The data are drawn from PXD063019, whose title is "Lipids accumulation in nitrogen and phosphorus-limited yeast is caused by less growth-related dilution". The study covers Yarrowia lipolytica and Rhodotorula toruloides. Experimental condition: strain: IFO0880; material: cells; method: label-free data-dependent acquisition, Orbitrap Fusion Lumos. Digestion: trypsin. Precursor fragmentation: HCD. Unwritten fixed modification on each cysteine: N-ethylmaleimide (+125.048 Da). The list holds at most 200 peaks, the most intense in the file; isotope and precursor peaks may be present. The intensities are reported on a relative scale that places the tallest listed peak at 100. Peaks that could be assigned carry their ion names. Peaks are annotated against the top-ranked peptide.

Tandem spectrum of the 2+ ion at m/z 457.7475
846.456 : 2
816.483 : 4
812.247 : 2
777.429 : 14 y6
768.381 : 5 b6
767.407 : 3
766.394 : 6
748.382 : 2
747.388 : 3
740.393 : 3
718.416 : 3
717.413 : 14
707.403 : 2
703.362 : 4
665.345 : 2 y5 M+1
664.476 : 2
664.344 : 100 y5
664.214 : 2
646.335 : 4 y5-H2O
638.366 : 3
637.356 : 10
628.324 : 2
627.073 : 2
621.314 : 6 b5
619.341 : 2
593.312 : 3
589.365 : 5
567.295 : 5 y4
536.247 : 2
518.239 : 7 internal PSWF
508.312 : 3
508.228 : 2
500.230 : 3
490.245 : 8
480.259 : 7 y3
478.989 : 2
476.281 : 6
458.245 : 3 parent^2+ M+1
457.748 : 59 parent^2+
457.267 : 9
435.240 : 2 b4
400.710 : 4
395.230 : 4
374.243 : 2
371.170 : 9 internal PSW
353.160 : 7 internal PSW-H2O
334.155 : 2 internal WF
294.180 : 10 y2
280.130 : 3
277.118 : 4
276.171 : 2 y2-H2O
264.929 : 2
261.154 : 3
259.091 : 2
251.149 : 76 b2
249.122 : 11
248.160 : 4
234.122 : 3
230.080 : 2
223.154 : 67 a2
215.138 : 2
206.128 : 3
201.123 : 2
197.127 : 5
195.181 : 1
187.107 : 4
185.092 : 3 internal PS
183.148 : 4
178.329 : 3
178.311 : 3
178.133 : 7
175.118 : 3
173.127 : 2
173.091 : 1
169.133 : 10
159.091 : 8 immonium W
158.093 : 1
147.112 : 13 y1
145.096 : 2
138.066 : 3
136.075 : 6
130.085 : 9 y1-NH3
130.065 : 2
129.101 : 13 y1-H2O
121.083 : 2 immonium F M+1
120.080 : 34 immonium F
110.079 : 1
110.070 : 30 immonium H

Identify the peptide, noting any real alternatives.
* HLPSWFK, probability 99%